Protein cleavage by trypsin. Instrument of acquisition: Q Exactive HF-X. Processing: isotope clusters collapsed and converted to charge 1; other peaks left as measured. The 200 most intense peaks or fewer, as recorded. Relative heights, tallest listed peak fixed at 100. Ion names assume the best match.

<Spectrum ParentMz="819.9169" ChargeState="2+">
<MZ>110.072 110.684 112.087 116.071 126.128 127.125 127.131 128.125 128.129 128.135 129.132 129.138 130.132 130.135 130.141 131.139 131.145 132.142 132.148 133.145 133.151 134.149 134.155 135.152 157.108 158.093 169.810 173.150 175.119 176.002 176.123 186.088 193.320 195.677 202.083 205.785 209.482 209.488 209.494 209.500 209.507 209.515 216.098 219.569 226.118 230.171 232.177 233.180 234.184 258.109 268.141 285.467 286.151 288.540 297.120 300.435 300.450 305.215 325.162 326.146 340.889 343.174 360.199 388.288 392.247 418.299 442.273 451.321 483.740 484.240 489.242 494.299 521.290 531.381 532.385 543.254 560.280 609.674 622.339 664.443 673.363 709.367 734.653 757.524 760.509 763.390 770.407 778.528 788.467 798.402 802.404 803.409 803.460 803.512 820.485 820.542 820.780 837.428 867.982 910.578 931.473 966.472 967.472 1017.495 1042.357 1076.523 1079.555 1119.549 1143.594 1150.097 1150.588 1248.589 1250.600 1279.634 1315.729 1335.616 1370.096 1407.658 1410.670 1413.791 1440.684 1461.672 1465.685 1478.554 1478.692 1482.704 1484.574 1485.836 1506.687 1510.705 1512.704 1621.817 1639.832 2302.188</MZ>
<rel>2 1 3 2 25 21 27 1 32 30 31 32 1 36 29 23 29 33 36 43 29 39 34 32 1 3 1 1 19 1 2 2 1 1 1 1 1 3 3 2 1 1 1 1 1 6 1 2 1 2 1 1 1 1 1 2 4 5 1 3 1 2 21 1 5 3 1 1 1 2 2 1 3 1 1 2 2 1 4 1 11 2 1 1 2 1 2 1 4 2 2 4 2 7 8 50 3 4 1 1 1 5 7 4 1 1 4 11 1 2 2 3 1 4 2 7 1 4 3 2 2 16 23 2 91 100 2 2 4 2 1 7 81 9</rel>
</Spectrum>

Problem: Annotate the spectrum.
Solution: 175.119 = y1; 360.199 = y3; 489.242 = y4; 560.280 = y5; 673.363 = y6; 802.404 = y7; 1017.495 = y9; 392.247 = b1; 521.290 = b2; 622.339 = b3; 709.367 = b4; 837.428 = b5; 966.472 = b6; 1079.555 = b7; 1279.634 = b9; 157.108 = y1-H2O; 158.093 = y1-NH3; 286.151 = y2-NH3; 343.174 = y3-NH3; 543.254 = y5-NH3; 112.087 = R-NH3 immonium; 305.215 = tag ion; 126.128 = reporter; 127.125 = reporter; 127.131 = reporter; 128.125 = reporter; 128.129 = reporter; 128.135 = reporter; 129.132 = reporter; 129.138 = reporter; 130.132 = reporter; 130.135 = reporter; 130.141 = reporter; 131.139 = reporter; 131.145 = reporter; 132.142 = reporter; 132.148 = reporter; 133.145 = reporter; 133.151 = reporter; 134.149 = reporter; 134.155 = reporter; 135.152 = reporter; 176.123 = y1 M+1

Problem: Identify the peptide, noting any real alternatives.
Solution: [TMTpro]-SETSQELAEGQR
Estimated probability: 0.99

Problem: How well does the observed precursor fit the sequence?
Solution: Expected m/z 819.9163; deviation +0.7 ppm.

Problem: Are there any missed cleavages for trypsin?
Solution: The peptide contains none.

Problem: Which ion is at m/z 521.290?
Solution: mz=521.290; ion=b2; description=the first 2 residues (SE), charge 1+

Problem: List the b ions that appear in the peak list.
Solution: b1, b2, b3, b4, b5, b6, b7 and b9.